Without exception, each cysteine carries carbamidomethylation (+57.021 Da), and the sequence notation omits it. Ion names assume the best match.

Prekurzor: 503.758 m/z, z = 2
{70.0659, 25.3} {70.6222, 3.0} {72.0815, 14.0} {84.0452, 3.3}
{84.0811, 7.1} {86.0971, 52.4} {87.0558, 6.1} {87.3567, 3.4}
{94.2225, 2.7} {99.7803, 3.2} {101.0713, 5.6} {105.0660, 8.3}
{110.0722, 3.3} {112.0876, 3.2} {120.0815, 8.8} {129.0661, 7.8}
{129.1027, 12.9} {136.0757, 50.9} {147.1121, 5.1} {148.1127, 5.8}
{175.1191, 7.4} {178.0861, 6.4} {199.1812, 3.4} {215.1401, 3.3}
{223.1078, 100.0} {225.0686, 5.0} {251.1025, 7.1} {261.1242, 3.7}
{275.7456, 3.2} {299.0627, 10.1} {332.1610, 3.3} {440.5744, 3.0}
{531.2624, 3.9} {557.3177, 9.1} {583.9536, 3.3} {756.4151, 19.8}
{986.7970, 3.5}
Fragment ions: -
Hits: no peptide assigned

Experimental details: Protein digestion was performed with trypsin. MS instrument: Q Exactive Plus. Charge deconvolution was applied to those fragments whose charge was readable.